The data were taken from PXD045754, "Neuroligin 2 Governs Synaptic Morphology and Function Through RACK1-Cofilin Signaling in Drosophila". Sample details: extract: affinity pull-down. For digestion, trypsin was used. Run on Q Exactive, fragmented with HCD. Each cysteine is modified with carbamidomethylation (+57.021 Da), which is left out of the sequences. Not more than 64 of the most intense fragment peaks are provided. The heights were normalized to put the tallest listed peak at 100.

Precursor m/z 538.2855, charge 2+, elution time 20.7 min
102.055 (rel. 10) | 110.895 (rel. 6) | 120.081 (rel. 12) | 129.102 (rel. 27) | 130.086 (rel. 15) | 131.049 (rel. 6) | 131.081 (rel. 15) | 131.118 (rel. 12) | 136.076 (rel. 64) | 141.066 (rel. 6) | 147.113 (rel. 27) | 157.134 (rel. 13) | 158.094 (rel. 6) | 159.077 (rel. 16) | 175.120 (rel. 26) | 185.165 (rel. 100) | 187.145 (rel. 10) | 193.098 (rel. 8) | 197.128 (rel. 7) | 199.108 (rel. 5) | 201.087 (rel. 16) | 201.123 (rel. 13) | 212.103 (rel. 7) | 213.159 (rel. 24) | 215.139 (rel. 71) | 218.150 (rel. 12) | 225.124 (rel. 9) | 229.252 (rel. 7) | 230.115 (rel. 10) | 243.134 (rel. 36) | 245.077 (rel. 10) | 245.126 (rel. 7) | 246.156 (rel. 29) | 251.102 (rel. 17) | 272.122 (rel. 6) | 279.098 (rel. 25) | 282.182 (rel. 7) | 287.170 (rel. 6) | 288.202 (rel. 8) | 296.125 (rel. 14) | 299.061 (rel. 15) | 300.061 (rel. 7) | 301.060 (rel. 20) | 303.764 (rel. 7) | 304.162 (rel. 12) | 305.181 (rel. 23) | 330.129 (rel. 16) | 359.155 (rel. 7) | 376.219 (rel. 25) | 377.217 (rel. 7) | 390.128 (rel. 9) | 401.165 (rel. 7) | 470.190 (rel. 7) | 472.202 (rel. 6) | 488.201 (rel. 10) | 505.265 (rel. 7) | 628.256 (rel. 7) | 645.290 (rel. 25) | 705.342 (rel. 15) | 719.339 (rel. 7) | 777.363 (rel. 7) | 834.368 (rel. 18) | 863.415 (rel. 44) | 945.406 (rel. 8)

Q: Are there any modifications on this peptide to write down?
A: None to report.

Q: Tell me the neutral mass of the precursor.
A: 1074.556 Da, where the mass equals 2 times (m/z − 1.00728).

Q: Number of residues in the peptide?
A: A total of 11 residues.

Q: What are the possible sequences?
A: VLSAAEEASAK
Estimated confidence: 0.99

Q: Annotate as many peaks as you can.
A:
102.055: imm(E)
129.102: y1-H2O
130.086: y1-NH3
147.113: y1
185.165: a2
201.123: y2-NH3
212.103: internal SAA-H2O
213.159: b2
218.150: y2
230.115: internal SAA
272.122: internal AAE
282.182: b3-H2O
287.170: y3-H2O
305.181: y3
330.129: internal AEE
359.155: internal SAAE
376.219: y4
401.165: internal AAEE
505.265: y5
705.342: y7
863.415: y9

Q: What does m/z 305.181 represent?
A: The peak at m/z 305.181 belongs to y3, i.e. the last 3 residues (SAK), charge 1+.

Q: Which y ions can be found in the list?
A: y1, y2, y3, y4, y5, y7 and y9.

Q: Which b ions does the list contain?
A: b2.